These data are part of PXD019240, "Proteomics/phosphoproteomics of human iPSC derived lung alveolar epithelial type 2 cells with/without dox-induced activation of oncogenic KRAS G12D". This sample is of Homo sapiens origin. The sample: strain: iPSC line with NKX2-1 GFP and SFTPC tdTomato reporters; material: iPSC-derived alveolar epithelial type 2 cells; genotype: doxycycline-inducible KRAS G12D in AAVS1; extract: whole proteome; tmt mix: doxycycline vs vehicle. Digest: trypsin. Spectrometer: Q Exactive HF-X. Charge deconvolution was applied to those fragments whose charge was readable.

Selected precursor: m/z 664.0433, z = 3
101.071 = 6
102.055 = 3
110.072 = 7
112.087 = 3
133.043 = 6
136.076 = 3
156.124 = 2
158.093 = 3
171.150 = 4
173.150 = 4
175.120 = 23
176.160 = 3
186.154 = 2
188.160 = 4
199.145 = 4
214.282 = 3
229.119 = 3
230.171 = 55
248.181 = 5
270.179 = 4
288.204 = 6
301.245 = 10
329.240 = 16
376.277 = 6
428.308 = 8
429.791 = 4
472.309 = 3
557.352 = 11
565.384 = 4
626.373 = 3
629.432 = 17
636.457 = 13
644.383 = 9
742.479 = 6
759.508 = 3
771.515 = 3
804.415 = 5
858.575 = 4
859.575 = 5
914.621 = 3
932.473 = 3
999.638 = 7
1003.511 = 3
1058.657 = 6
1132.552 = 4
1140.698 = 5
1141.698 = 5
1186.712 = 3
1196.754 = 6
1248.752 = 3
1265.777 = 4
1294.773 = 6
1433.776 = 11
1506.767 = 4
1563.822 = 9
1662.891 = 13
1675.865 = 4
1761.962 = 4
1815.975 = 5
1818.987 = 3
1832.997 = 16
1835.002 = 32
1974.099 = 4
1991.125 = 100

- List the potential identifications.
  (tmt)-VVESC(cam)QAEVNK(tmt)LR (confident)

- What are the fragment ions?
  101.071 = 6 immonium Q
102.055 = 3 immonium E
110.072 = 7 ?
112.087 = 3 immonium R-17
133.043 = 6 immonium C(cam)
136.076 = 3 ?
156.124 = 2 ?
158.093 = 3 y(1)-17
171.150 = 4 ?
173.150 = 4 ?
175.120 = 23 y(1)
176.160 = 3 ?
186.154 = 2 ?
188.160 = 4 ?
199.145 = 4 ?
214.282 = 3 ?
229.119 = 3 ?
230.171 = 55 tag ion
248.181 = 5 ?
270.179 = 4 ?
288.204 = 6 y(2)
301.245 = 10 a(1)
329.240 = 16 b(1)
376.277 = 6 ?
428.308 = 8 b(2)
429.791 = 4 y(5)^2+
472.309 = 3 ?
557.352 = 11 b(3)
565.384 = 4 ?
626.373 = 3 b(4)-18
629.432 = 17 ?
636.457 = 13 ?
644.383 = 9 b(4)
742.479 = 6 y(4)-17
759.508 = 3 y(4)
771.515 = 3 ?
804.415 = 5 b(5)
858.575 = 4 y(5)
859.575 = 5 ?
914.621 = 3 ?
932.473 = 3 b(6)
999.638 = 7 ?
1003.511 = 3 b(7)
1058.657 = 6 y(7)
1132.552 = 4 b(8)
1140.698 = 5 ?
1141.698 = 5 ?
1186.712 = 3 y(8)
1196.754 = 6 ?
1248.752 = 3 ?
1265.777 = 4 ?
1294.773 = 6 ?
1433.776 = 11 y(10)
1506.767 = 4 ?
1563.822 = 9 ?
1662.891 = 13 ?
1675.865 = 4 ?
1761.962 = 4 ?
1815.975 = 5 ?
1818.987 = 3 ?
1832.997 = 16 ?
1835.002 = 32 ?
1974.099 = 4 ?
1991.125 = 100 ?

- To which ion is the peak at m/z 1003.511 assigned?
  The peak at m/z 1003.511 is the ion b(7), which here means the first 7 residues (VVESCQA), charge 1+.